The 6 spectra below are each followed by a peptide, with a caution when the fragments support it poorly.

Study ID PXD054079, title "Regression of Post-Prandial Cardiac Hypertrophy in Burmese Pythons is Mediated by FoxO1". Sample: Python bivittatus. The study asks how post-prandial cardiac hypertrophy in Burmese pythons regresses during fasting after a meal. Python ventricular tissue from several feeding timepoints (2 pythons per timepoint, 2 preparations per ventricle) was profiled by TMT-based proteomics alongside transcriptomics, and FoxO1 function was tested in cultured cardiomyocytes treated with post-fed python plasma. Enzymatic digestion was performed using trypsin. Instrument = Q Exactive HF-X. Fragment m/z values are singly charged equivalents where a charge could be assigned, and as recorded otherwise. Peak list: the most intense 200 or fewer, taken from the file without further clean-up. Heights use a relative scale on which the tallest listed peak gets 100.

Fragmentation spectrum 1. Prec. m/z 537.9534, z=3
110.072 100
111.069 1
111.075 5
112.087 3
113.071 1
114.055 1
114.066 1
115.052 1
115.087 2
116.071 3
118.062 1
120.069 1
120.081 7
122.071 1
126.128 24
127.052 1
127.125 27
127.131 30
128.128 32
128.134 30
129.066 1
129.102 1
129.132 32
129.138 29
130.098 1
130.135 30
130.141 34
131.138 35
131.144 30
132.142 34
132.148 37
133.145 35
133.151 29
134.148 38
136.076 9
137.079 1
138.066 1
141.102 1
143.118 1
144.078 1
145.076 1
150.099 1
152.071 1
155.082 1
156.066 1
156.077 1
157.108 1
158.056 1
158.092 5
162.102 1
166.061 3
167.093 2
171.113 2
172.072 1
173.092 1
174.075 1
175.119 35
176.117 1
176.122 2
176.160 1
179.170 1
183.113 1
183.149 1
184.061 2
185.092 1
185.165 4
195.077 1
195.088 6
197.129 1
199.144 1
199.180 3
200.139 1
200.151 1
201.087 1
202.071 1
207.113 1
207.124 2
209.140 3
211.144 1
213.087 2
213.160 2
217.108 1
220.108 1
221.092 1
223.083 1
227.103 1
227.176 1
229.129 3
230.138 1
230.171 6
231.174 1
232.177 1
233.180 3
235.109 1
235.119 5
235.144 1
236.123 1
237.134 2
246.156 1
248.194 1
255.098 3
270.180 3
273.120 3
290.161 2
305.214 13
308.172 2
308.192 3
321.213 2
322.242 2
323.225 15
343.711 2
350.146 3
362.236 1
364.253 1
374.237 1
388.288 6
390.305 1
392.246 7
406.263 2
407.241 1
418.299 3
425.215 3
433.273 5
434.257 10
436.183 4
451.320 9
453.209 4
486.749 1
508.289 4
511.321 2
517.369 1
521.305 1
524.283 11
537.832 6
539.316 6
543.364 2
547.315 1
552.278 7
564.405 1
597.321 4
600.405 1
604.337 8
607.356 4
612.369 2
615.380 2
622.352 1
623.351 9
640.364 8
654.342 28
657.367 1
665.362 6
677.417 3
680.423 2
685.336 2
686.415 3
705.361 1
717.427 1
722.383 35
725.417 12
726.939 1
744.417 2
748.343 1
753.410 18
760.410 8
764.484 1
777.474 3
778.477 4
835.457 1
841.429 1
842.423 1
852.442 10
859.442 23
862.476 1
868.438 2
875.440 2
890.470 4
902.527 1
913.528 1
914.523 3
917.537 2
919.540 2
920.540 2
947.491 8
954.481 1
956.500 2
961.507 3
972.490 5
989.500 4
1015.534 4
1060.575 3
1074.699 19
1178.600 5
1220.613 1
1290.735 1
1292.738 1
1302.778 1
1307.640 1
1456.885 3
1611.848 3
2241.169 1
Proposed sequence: [+304.2071]-EYGVHGLVYDR, probability 99%
Peaks accounted for: 175.119 y1 +R, 453.209 y3 +YD, 552.278 y4 +V, 665.362 y5 +L, 722.383 y6 +G, 859.442 y7 +H, 1015.534 y9 +GV, 1178.600 y10 +Y, 434.257 b1 +[+304.2071]-E, 597.321 b2 +Y, 654.342 b3 +G, 753.410 b4 +V, 890.470 b5 +H, 947.491 b6 +G, 1060.575 b7 +L, 157.108 y1-H2O, 158.092 y1-NH3, 273.120 y2-NH3, 436.183 y3-NH3, 705.361 y6-NH3, 841.429 y7-H2O, 842.423 y7-NH3, 406.263 a1, 725.417 a4, 862.476 a5, 1611.848 p, 143.118 internal GL-CO, 167.093 internal HG-CO, 171.113 internal GL, 185.165 internal LV-CO, 195.088 internal HG, 209.140 internal VH-CO, 213.160 internal LV, 221.092 internal YG, 237.134 internal VH, 270.180 internal GLV, 308.172 internal HGL, 407.241 internal VHGL, 110.072 H immonium, 112.087 R-NH3 immonium, 136.076 Y immonium, 305.214 whole tag, 126.128 reporter ion, 127.125 reporter ion, 127.131 reporter ion, 128.128 reporter ion, 128.134 reporter ion, 129.132 reporter ion, 129.138 reporter ion, 130.135 reporter ion, 130.141 reporter ion, 131.138 reporter ion, 131.144 reporter ion, 132.142 reporter ion, 132.148 reporter ion, 133.145 reporter ion, 133.151 reporter ion, 134.148 reporter ion, 111.075 H immonium+i, 137.079 Y immonium+i, 176.122 y1+i

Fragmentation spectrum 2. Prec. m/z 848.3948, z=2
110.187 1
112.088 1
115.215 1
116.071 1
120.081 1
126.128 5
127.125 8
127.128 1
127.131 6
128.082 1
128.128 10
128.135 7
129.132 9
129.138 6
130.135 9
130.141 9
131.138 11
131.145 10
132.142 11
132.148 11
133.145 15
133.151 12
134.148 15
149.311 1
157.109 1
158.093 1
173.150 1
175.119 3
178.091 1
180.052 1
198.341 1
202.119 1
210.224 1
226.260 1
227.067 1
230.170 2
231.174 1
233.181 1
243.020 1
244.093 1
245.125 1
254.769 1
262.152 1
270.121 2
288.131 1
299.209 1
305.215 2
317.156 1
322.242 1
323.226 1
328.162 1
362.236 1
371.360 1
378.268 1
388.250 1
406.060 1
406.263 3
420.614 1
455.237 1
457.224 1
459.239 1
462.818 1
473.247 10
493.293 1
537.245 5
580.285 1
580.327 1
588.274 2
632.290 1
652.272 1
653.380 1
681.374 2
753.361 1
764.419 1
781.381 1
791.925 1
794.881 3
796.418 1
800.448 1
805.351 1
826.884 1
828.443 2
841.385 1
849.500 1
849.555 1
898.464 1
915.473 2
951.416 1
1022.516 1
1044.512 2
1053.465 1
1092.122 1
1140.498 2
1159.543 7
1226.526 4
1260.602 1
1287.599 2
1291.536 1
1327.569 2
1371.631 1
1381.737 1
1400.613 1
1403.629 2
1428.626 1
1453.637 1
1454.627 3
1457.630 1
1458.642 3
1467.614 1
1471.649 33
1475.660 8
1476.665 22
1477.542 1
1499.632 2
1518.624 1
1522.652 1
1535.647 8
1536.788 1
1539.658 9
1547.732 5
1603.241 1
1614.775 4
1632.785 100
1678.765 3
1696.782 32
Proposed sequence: [+304.2071]-TSSTFSEDQM[+15.9949]SR, probability 90%
Peaks accounted for: 175.119 y1 +R, 262.152 y2 +S, 537.245 y4 +QM[+15.9949], 652.272 y5 +D, 406.263 b1 +[+304.2071]-T, 493.293 b2 +S, 580.327 b3 +S, 681.374 b4 +T, 828.443 b5 +F, 915.473 b6 +S, 1044.512 b7 +E, 1159.543 b8 +D, 1287.599 b9 +Q, 157.109 y1-H2O, 158.093 y1-NH3, 245.125 y2-NH3, 473.247 y4-CH4SO, 588.274 y5-CH4SO, 951.416 y8-CH4SO, 1226.526 y11-CH4SO, 378.268 a1, 653.380 a4, 800.448 a5, 112.088 R-NH3 immonium, 120.081 F immonium, 305.215 whole tag, 126.128 reporter ion, 127.125 reporter ion, 127.128 reporter ion, 127.131 reporter ion, 128.128 reporter ion, 128.135 reporter ion, 129.132 reporter ion, 129.138 reporter ion, 130.135 reporter ion, 130.141 reporter ion, 131.138 reporter ion, 131.145 reporter ion, 132.142 reporter ion, 132.148 reporter ion, 133.145 reporter ion, 133.151 reporter ion, 134.148 reporter ion

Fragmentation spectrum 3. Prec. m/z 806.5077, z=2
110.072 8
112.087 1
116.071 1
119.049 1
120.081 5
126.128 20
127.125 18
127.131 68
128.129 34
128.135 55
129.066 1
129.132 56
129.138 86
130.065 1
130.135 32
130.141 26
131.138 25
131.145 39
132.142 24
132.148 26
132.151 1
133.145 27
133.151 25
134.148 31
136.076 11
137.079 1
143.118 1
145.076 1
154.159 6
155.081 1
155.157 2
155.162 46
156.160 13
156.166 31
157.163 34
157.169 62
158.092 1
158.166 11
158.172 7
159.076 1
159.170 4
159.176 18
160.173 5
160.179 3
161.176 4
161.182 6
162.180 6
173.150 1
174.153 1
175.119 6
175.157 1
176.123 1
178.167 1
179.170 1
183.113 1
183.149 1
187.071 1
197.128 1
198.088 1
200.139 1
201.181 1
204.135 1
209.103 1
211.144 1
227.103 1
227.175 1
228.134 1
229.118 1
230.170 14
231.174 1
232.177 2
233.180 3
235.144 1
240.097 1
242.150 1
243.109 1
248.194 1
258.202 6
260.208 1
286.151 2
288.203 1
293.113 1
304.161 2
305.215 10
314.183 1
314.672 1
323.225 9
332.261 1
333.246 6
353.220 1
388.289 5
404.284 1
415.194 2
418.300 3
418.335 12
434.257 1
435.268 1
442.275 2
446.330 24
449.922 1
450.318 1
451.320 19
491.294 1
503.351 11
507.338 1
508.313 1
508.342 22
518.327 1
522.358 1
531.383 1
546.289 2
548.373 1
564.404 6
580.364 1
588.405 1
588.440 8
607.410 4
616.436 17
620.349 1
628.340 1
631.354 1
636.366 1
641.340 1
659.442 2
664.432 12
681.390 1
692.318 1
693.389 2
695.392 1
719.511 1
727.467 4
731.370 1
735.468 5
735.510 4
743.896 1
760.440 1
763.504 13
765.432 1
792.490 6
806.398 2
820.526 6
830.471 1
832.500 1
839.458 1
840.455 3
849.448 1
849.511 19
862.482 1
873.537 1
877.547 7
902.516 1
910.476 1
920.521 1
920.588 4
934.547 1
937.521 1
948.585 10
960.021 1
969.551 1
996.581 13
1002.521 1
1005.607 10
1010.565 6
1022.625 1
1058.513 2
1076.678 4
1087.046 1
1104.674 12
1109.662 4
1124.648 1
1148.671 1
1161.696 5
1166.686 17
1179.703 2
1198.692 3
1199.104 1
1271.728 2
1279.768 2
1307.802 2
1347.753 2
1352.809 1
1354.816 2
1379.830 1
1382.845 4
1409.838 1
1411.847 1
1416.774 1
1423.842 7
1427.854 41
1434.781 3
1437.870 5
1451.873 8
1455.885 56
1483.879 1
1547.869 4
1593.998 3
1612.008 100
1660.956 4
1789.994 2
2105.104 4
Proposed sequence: [+304.2071]-VVVFGAAGVGK[+304.2071], probability 70%; [+304.2071]-VVVFAGAGVGK[+304.2071], probability 20%
Two adjacent residues could be the other way round.
Peaks accounted for (top candidate): 451.320 y1 +K[+304.2071], 508.342 y2 +G, 607.410 y3 +V, 664.432 y4 +G, 735.468 y5 +A, 1109.662 y9, 404.284 b1 +[+304.2071]-V, 503.351 b2 +V, 877.547 b6, 948.585 b7 +A, 1005.607 b8 +G, 1104.674 b9 +V, 1161.696 b10 +G, 920.588 a7, 1076.678 a9, 1612.008 p, 120.081 F immonium, 305.215 whole tag, 126.128 reporter ion, 127.125 reporter ion, 127.131 reporter ion, 128.129 reporter ion, 128.135 reporter ion, 129.132 reporter ion, 129.138 reporter ion, 130.135 reporter ion, 130.141 reporter ion, 131.138 reporter ion, 131.145 reporter ion, 132.142 reporter ion, 132.148 reporter ion, 132.151 reporter ion, 133.145 reporter ion, 133.151 reporter ion, 134.148 reporter ion

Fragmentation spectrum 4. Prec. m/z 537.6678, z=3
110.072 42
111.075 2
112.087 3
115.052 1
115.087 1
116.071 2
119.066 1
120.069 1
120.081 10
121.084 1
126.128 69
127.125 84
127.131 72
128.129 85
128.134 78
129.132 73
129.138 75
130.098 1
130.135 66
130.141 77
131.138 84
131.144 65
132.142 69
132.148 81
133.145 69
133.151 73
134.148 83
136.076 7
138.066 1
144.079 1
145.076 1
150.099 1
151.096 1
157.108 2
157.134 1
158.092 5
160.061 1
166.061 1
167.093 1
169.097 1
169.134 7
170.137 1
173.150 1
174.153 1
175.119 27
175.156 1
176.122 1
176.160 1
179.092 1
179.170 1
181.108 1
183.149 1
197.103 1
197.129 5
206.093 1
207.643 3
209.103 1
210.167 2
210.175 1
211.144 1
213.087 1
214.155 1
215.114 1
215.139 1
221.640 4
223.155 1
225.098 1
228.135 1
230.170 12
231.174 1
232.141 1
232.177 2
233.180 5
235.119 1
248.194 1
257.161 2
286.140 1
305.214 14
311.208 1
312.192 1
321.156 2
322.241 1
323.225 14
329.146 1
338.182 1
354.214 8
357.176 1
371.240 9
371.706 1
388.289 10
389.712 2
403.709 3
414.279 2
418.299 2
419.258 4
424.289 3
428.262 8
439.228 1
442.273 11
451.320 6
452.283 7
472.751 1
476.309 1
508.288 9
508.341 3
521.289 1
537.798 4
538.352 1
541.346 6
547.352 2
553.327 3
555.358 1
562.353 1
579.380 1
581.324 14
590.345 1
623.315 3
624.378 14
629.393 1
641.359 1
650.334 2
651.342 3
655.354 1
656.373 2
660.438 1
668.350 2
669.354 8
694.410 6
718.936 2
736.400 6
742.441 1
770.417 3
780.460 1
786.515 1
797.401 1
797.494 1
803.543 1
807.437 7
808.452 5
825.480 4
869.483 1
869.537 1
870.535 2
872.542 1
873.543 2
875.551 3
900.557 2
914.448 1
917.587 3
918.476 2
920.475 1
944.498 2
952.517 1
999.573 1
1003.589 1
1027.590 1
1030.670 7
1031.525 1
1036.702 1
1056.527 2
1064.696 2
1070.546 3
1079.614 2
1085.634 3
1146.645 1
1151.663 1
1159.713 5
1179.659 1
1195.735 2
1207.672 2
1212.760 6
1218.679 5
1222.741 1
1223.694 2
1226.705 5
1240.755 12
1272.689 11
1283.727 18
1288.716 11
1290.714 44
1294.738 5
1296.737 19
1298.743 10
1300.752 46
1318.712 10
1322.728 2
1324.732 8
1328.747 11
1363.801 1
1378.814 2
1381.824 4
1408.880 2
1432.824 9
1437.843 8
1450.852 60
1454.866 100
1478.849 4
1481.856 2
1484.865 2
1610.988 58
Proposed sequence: [+304.2071]-FELNK[+304.2071]PVR, probability 90%
Peaks accounted for: 175.119 y1 +R, 371.240 y3 +PV, 803.543 y4 +K[+304.2071], 917.587 y5 +N, 1030.670 y6 +L, 1159.713 y7 +E, 452.283 b1 +[+304.2071]-F, 581.324 b2 +E, 694.410 b3 +L, 808.452 b4 +N, 1240.755 b5 +K[+304.2071], 718.936 b7^2 +PV, 157.108 y1-H2O, 158.092 y1-NH3, 257.161 y2-NH3, 354.214 y3-NH3, 786.515 y4-NH3, 900.557 y5-NH3, 1222.741 b5-H2O, 424.289 a1, 553.327 a2, 780.460 a4, 1212.760 a5, 1610.988 p, 112.087 R-NH3 immonium, 120.081 F immonium, 305.214 whole tag, 126.128 reporter ion, 127.125 reporter ion, 127.131 reporter ion, 128.129 reporter ion, 128.134 reporter ion, 129.132 reporter ion, 129.138 reporter ion, 130.135 reporter ion, 130.141 reporter ion, 131.138 reporter ion, 131.144 reporter ion, 132.142 reporter ion, 132.148 reporter ion, 133.145 reporter ion, 133.151 reporter ion, 134.148 reporter ion, 121.084 F immonium+i, 176.122 y1+i

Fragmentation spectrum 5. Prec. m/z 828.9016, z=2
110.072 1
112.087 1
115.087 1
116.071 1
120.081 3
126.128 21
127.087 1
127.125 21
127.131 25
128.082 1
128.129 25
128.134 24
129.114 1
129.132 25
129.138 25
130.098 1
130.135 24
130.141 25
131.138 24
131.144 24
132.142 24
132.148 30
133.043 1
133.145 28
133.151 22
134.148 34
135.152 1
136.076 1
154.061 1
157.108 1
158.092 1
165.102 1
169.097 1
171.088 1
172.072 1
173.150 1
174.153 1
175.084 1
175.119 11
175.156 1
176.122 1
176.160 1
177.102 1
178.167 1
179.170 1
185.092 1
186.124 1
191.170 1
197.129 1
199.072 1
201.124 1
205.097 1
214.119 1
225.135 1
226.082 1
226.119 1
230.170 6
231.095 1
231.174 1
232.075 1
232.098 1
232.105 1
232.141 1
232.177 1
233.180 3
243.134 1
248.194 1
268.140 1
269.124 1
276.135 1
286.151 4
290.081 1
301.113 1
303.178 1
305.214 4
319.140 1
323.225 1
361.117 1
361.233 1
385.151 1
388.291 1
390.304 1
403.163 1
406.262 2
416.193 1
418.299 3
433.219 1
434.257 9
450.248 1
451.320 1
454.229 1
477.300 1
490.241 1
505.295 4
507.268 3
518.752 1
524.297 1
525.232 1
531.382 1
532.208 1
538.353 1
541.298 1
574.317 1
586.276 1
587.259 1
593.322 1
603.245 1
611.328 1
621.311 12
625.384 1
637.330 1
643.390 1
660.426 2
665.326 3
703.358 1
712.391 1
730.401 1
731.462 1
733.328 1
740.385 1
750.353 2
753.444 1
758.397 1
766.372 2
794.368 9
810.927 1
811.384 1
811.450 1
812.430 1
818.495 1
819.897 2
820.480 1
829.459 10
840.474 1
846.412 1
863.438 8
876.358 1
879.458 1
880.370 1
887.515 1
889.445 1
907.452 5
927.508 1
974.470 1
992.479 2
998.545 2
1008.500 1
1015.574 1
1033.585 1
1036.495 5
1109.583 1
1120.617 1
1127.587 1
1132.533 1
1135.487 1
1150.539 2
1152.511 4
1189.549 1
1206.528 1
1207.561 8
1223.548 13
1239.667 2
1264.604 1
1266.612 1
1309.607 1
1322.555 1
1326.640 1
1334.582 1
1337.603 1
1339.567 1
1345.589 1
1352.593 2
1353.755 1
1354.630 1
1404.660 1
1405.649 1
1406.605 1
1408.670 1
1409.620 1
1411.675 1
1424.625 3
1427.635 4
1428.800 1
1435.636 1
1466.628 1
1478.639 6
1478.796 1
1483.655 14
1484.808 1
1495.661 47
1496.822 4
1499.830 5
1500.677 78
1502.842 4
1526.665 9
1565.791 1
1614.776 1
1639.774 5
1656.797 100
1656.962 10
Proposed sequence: [+304.2071]-EAC[+57.0215]ELENGFQR, probability 99%
Peaks accounted for: 175.119 y1 +R, 303.178 y2 +Q, 450.248 y3 +F, 507.268 y4 +G, 621.311 y5 +N, 750.353 y6 +E, 863.438 y7 +L, 992.479 y8 +E, 1152.511 y9 +C[+57.0215], 1223.548 y10 +A, 434.257 b1 +[+304.2071]-E, 505.295 b2 +A, 665.326 b3 +C[+57.0215], 794.368 b4 +E, 907.452 b5 +L, 1036.495 b6 +E, 1150.539 b7 +N, 1207.561 b8 +G, 1354.630 b9 +F, 157.108 y1-H2O, 158.092 y1-NH3, 286.151 y2-NH3, 433.219 y3-NH3, 490.241 y4-NH3, 733.328 y6-NH3, 846.412 y7-NH3, 974.470 y8-H2O, 1135.487 y9-NH3, 1206.528 y10-NH3, 889.445 b5-H2O, 1132.533 b7-H2O, 1189.549 b8-H2O, 1337.603 b9-NH3, 406.262 a1, 477.300 a2, 637.330 a3, 766.372 a4, 879.458 a5, 1008.500 a6, 1326.640 a9, 819.897 p-H2O^2, 1656.797 p, 301.113 internal ENG, 319.140 internal NGF, 361.117 internal AC[+57.0215]E, 385.151 internal C[+57.0215]EL-H2O, 403.163 internal C[+57.0215]EL, 532.208 internal C[+57.0215]ELE, 112.087 R-NH3 immonium, 120.081 F immonium, 129.114 R immonium, 133.043 C(cam) immonium, 305.214 whole tag, 126.128 reporter ion, 127.125 reporter ion, 127.131 reporter ion, 128.129 reporter ion, 128.134 reporter ion, 129.132 reporter ion, 129.138 reporter ion, 130.135 reporter ion, 130.141 reporter ion, 131.138 reporter ion, 131.144 reporter ion, 132.142 reporter ion, 132.148 reporter ion, 133.145 reporter ion, 133.151 reporter ion, 134.148 reporter ion, 135.152 reporter ion, 176.122 y1+i

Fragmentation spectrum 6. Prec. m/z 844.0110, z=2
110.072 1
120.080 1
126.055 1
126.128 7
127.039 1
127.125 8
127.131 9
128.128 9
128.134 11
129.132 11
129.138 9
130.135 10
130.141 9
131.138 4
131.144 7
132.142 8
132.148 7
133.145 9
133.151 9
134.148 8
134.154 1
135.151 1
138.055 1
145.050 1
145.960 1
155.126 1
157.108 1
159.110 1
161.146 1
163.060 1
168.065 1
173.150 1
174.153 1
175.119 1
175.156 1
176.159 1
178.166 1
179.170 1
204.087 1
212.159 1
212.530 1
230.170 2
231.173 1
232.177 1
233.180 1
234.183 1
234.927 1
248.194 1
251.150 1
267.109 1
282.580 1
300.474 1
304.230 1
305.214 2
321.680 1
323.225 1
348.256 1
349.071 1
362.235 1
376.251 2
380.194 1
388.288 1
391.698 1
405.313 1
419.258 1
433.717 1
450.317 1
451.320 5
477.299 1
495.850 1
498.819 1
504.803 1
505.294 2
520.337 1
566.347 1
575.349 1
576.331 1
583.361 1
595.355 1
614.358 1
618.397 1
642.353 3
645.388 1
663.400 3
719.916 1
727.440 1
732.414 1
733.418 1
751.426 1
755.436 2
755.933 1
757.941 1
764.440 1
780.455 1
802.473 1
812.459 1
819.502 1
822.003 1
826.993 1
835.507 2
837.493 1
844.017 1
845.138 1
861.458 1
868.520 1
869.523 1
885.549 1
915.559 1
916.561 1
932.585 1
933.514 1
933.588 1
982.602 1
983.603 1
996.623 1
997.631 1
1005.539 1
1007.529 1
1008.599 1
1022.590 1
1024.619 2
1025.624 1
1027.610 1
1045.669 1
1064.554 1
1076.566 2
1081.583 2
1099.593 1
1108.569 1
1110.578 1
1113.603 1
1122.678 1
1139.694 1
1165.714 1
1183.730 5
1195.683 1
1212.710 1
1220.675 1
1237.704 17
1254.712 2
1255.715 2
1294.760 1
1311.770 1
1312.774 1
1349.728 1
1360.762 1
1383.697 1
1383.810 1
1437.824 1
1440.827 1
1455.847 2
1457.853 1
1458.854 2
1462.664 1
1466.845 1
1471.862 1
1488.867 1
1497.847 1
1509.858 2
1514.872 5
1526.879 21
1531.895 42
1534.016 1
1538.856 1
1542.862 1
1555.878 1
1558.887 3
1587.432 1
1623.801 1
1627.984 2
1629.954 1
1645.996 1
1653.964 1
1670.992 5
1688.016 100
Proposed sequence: [+304.2071]-AEHILRPDK[+304.2071], probability 90%
Peaks accounted for: 451.320 y1 +K[+304.2071], 566.347 y2 +D, 663.400 y3 +P, 819.502 y4 +R, 932.585 y5 +L, 1045.669 y6 +I, 1311.770 y8 +EH, 376.251 b1 +[+304.2071]-A, 505.294 b2 +E, 642.353 b3 +H, 755.436 b4 +I, 868.520 b5 +L, 1024.619 b6 +R, 645.388 y3-H2O, 802.473 y4-NH3, 915.559 y5-NH3, 348.256 a1, 477.299 a2, 614.358 a3, 727.440 a4, 996.623 a6, 110.072 H immonium, 305.214 whole tag, 126.128 reporter ion, 127.125 reporter ion, 127.131 reporter ion, 128.128 reporter ion, 128.134 reporter ion, 129.132 reporter ion, 129.138 reporter ion, 130.135 reporter ion, 130.141 reporter ion, 131.138 reporter ion, 131.144 reporter ion, 132.142 reporter ion, 132.148 reporter ion, 133.145 reporter ion, 133.151 reporter ion, 134.148 reporter ion, 134.154 reporter ion, 135.151 reporter ion, 1025.624 b6+i